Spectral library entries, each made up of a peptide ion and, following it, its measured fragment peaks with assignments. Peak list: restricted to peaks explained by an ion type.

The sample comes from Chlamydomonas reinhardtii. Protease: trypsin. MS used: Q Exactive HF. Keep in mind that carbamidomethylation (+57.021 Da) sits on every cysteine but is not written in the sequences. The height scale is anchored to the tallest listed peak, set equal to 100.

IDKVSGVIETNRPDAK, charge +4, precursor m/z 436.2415
[
129.102: 22.57 <y1-H2O>
147.113: 6.00 <y1>
218.150: 21.50 <y2>
226.119: 11.26 <VSG-H2O internal>
244.128: 12.65 <VSG internal>
315.203: 5.79 <KVS internal>
342.179: 26.22 <y6-NH3^2>
412.218: 5.95 <y4-H2O>
440.222: 8.58 <RPDA internal>
456.730: 11.71 <y8-H2O^2>
465.736: 18.87 <y8^2>
483.232: 10.35 <NRPD internal>
513.278: 11.55 <b10-NH3^2>
600.331: 22.30 <b6>
683.340: 17.76 <y6-NH3>
700.373: 13.99 <y6>
801.421: 12.41 <y7>
912.444: 29.69 <y8-H2O>
930.463: 100.00 <y8>
1043.551: 30.98 <y9>
1286.666: 24.01 <y12>
]
Posterior probability: 99%

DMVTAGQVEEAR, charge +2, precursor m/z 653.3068
[
175.119: 3.49 <y1>
201.123: 1.13 <VT internal>
219.080: 7.20 <a2>
246.156: 2.20 <y2>
247.075: 9.19 <b2>
346.143: 1.50 <b3>
375.195: 1.02 <y3>
429.181: 1.99 <b4-H2O>
504.241: 2.77 <y4>
603.309: 7.55 <y5>
771.359: 2.07 <y7-NH3>
788.388: 47.78 <y7>
859.430: 47.36 <y8>
943.454: 17.50 <y9-NH3>
960.473: 100.00 <y9>
1059.546: 18.13 <y10>
]
Posterior probability: 99%

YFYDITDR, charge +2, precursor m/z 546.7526
[
120.081: 11.08 <F immonium>
136.076: 16.43 <Y immonium>
158.092: 3.17 <y1-NH3>
175.119: 13.26 <y1>
187.144: 1.36 <IT-CO internal>
197.128: 1.70 <IT-H2O internal>
215.139: 1.78 <IT internal>
217.080: 1.27 <TD internal>
244.129: 1.57 <y4-NH3^2>
283.144: 25.65 <a2>
311.138: 3.96 <b2>
374.171: 3.08 <y3-NH3>
391.193: 3.91 <y3>
504.274: 33.04 <y4>
619.301: 22.00 <y5>
782.366: 100.00 <y6>
929.441: 24.91 <y7>
]
Posterior probability: 99%

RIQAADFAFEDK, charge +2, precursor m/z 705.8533
[
102.055: 1.59 <E immonium>
112.087: 1.57 <R-NH3 immonium>
120.081: 6.17 <F immonium>
129.102: 9.00 <y1-H2O>
130.086: 3.41 <y1-NH3>
147.113: 5.98 <y1>
262.139: 9.98 <y2>
373.172: 7.87 <y3-H2O>
655.356: 67.61 <b6>
802.422: 29.20 <b7>
873.459: 100.00 <b8>
1020.534: 43.43 <b9>
]
Posterior probability: 99%

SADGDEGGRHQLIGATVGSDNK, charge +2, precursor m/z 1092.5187
[
261.155: 1.86 <y2>
376.182: 1.13 <y3>
463.216: 1.59 <y4>
502.226: 1.16 <y5-H2O>
520.236: 8.40 <y5>
612.273: 2.42 <b12^2>
619.302: 3.26 <y6>
697.322: 1.87 <b14^2>
720.353: 3.26 <y7>
732.841: 3.35 <b15^2>
791.382: 3.54 <y8>
805.424: 3.80 <y16^2>
845.334: 2.35 <b9>
848.413: 12.23 <y9>
961.491: 5.59 <y10>
982.390: 3.26 <b10>
1110.459: 1.84 <b11>
1308.627: 13.28 <a13>
1319.582: 3.95 <b13-NH3>
1336.621: 20.62 <b13>
1464.683: 15.06 <b15>
1547.719: 7.62 <b16-H2O>
1664.796: 12.92 <b17>
1721.844: 7.55 <b18>
1738.879: 6.10 <y17>
1910.924: 13.62 <y19>
1923.884: 12.38 <b20>
2184.030: 100.00 <prec>
]
Posterior probability: 99%